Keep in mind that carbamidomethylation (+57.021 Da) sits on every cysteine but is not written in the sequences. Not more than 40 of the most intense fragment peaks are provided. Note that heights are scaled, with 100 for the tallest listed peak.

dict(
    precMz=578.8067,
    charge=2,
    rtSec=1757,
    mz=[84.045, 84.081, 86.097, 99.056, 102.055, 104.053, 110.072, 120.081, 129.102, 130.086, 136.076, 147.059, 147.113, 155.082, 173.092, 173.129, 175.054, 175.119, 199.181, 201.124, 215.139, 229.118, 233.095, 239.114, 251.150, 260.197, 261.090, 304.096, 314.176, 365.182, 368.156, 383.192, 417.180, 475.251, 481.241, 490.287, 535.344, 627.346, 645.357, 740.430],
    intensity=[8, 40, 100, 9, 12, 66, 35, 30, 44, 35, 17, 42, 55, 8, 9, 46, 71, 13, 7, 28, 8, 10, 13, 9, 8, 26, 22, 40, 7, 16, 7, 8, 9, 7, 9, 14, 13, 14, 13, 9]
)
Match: (+43.01)-MELLHTEIK
Match confidence: 45%
Runners-up: (+43.01)-MEILHTEIK, probability 45%
I/L variants: identical fragment masses.
Neutral mass: 1155.599 Da
What each peak is for the first candidate: 84.045 imm(E-H2O), 84.081 imm(K-NH3), 86.097 imm(L/I), 102.055 imm(E), 104.053 imm(M), 110.072 imm(H), 129.102 y1-H2O, 130.086 y1-NH3, 147.059 a1, 147.113 y1, 175.054 b1, 239.114 HT internal, 251.150 LH internal, 260.197 y2, 304.096 b2, 314.176 y5 2+, 368.156 HTE internal, 417.180 b3, 481.241 LHTE internal, 490.287 y4, 627.346 y5, 740.430 y6

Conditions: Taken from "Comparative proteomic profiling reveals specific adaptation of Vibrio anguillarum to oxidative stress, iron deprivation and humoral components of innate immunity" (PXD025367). The sample is from Vibrio anguillarum. Peptides were generated by digestion with trypsin. Tandem mass spectra were obtained on Q Exactive by means of HCD fragmentation.